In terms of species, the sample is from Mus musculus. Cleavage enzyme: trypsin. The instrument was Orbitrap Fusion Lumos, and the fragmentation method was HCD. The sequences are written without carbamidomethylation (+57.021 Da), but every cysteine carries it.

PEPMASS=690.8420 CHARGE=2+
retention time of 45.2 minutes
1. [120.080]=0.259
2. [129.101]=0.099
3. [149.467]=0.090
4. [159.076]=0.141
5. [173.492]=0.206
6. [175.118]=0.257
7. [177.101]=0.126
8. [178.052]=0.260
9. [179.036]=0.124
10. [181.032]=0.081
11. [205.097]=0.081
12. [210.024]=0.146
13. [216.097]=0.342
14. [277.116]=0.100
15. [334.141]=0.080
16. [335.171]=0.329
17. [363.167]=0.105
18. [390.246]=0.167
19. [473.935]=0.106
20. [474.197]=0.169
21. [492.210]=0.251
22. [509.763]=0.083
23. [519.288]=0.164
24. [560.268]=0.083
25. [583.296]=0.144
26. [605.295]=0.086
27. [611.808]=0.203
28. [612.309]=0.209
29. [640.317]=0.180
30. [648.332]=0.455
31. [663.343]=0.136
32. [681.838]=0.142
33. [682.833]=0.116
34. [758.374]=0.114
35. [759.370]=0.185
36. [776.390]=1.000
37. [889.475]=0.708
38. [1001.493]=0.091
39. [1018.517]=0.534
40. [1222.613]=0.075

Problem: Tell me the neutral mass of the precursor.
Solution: 1379.669 Da. Working: subtract the proton mass 1.00728 from the m/z, then multiply by 2.

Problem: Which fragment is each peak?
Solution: y1 +R = 175.118, y3 +SK = 390.246, y4 +E = 519.288, y5 +E = 648.332, y6 +Q = 776.390, y7 +I = 889.475, y8 +E = 1018.517, y8^2 = 509.763, y9^2 +F = 583.296, y10 +G = 1222.613, y10^2 = 611.808, y11^2 +G = 640.317, b2 +TG = 159.076, b3 +G = 216.097, b4 +F = 363.167, b5 +E = 492.210, b6 +I = 605.295, y6-18 = 758.374, y6-17 = 759.370, y8-17 = 1001.493, b5-18 = 474.197, a4 = 335.171, precursor-18^2 = 681.838, internal-GF-28 = 177.101, internal-GF = 205.097, internal-FE = 277.116, internal-GFE = 334.141, immonium F = 120.080, y10^2 13C = 612.309

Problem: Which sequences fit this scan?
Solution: TGGFEIQEESKR (prob. 0.99)

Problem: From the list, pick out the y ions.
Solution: y1, y3, y4, y5, y6, y7, y8, y9, y10 and y11.